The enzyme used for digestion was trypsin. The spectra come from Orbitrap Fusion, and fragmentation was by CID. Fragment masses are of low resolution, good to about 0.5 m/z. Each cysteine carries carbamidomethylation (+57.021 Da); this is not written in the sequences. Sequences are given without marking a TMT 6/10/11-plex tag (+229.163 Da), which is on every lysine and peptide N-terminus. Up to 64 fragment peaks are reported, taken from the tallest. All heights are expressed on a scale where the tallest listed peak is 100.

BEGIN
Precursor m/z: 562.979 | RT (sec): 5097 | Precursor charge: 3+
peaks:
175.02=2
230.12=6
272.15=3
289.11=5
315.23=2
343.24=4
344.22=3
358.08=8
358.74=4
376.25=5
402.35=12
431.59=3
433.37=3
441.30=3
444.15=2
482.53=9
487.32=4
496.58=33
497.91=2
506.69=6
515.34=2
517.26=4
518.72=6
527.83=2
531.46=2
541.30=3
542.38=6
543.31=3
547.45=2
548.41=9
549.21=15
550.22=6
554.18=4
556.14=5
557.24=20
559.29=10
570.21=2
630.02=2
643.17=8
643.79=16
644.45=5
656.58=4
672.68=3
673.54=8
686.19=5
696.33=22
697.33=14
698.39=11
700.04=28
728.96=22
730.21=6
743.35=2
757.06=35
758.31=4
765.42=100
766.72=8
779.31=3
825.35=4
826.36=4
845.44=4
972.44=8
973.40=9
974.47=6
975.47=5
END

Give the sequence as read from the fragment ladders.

The precursor at m/z 562.979 with charge 3+ has a neutral mass of 1685.915 Da.

Stepping through the y ions from the C-terminus, beginning from water plus a proton (19.018):
y1 175.02: +156.00 = R
y 289.11: +114.09 = tentatively N, or G + G
y 402.35: +113.24 = L/I
y 549.21: +146.86 = F
y 696.33: +147.12 = F
y 825.35: +129.02 = E
y 972.44: +147.09 = F
End of the y ladder to MH+: 714.48 = a gap, perhaps K(+229.16) + Q, after taking off the terminal +229.16

From the N-terminus, the b series, with one proton (1.007) as its origin:
b1 343.24: +342.23 = L/I with the terminal +229.16
b3 559.29: +216.05 = a gap, perhaps D + T, or E + S

Given the precursor mass, the b ion at 559.29 and the y ion at 972.44 break bonds that are 156.20 apart: R

So far the sequence reads L{216.05}RFEFFL{114.09}R, with masses in place of the unread parts. L = Leu or Ile.

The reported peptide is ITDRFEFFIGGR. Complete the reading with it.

216.05 = TD (calculated 216.075)
114.09 = GG (calculated 114.043)
Whole peptide: calculated 1685.909 Da, measured 1685.915.

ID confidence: confident
Interpreted peaks:
* 175.02 = y1 +R
* 289.11 = y3 +GG
* 402.35 = y4 +I
* 549.21 = y5 +F
* 696.33 = y6 +F
* 825.35 = y7 +E
* 972.44 = y8 +F
* 343.24 = b1 +I
* 559.29 = b3 +TD
* 358.08 = b4++ +R
* 496.58 = b6++ +FE
* 643.79 = b8++ +FF
* 700.04 = b9++ +I
* 757.06 = b11++ +GG
* 541.30 = b3-H2O
* 845.44 = b5-NH3
* 973.40 = b6-H2O
* 315.23 = a1
* 557.24 = p-H2O+++
* 550.22 = y5 iso1